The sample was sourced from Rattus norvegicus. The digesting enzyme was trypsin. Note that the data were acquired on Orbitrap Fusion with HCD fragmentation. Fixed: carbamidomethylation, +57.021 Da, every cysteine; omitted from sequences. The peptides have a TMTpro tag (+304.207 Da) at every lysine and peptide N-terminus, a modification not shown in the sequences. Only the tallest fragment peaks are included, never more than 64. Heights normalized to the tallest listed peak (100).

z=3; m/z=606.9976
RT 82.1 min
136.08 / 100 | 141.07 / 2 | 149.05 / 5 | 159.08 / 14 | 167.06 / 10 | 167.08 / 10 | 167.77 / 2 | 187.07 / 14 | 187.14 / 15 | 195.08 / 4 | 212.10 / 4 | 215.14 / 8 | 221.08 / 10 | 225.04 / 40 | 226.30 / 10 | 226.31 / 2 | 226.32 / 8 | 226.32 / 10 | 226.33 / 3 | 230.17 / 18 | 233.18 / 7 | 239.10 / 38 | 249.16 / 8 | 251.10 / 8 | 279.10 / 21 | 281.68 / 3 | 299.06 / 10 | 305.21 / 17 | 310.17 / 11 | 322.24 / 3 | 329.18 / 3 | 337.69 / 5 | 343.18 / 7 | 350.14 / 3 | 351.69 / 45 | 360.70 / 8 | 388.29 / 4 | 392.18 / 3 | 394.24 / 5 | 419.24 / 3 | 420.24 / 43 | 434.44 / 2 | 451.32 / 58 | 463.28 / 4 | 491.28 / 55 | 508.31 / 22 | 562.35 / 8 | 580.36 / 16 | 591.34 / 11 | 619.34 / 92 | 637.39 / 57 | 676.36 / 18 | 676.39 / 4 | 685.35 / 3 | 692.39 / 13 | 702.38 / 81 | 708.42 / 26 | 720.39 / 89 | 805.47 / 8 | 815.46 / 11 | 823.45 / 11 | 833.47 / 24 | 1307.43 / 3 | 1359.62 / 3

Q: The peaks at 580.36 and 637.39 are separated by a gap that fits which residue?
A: For a gap of 57.03, the match is glycine (G), with residue mass 57.02.

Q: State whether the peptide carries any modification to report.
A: Negative.

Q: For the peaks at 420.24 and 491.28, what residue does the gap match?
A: They sit 71.04 apart, and that matches alanine (A) (residue mass 71.04).

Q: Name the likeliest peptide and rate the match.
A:
- DAQTLYDAGEK: 99%

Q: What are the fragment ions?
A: 136.08 immonium Y | 159.08 int DA-CO | 187.07 int DA | 187.14 int TL-CO | 215.14 int TL | 251.10 int YD-CO | 279.10 int YD | 281.68 y2-H2O^2 | 305.21 cleaved tag | 350.14 int YDA | 392.18 int LYD | 420.24 b1 | 451.32 y1 | 463.28 a2 | 491.28 b2 | 562.35 y2-H2O | 580.36 y2 | 591.34 a3 | 619.34 b3 | 637.39 y3 | 692.39 a4 | 702.38 b4-H2O | 708.42 y4 | 720.39 b4 | 805.47 a5 | 815.46 b5-H2O | 823.45 y5 | 833.47 b5

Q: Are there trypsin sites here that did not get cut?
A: There are none.

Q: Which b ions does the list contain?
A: b1, b2, b3, b4 and b5.